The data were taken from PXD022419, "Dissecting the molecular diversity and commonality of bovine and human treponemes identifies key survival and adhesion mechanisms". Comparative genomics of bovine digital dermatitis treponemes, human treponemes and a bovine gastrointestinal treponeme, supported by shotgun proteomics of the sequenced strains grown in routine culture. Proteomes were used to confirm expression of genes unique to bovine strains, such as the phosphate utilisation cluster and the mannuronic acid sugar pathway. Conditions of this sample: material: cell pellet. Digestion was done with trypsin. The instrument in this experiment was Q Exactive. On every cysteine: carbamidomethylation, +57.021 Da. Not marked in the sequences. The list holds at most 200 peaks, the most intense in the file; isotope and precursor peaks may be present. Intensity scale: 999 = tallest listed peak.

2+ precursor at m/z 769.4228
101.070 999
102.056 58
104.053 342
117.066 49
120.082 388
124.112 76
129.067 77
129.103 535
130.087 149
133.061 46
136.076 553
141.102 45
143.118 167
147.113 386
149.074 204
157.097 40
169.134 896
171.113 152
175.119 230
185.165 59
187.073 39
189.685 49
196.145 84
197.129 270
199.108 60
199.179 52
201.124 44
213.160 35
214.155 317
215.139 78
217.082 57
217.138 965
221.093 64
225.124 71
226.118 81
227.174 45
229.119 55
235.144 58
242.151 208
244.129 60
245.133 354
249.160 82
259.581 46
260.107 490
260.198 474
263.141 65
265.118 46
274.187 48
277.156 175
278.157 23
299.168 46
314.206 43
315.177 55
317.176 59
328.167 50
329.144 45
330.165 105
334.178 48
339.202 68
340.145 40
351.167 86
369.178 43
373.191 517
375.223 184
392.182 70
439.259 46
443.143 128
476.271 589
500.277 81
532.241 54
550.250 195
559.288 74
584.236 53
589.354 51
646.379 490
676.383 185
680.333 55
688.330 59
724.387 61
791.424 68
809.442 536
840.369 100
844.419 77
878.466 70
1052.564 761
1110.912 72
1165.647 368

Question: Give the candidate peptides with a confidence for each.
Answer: IMQLGSVYGITDLK (confidence 0.99)

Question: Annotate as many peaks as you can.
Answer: Q immonium at 101.070; M immonium at 104.053; y1-H2O at 129.103; y1-NH3 at 130.087; Y immonium at 136.076; int LG-CO at 143.118; y1 at 147.113; int LG at 171.113; int IT-H2O at 197.129; int DL-CO at 201.124; int QL-CO at 214.155; int IT at 215.139; int TD at 217.082; a2 at 217.138; int YG at 221.093; int GSV-H2O at 226.118; int DL at 229.119; int VY-CO at 235.144; int QL at 242.151; int GSV at 244.129; b2 at 245.133; int MQ at 260.107; y2 at 260.198; int VY at 263.141; int ITD at 330.165; int YGI at 334.178; b3 at 373.191; y3 at 375.223; y4 at 476.271; y5 at 589.354; y6 at 646.379; y7-H2O at 791.424; y7 at 809.442; y10 at 1052.564; y11 at 1165.647

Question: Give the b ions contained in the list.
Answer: b2 and b3.

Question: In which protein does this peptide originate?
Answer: Uncharacterized protein (FUT82_15990, A0AAE6IWL3, Treponema phagedenis), residues 438 to 451 (shared; other genes: 1).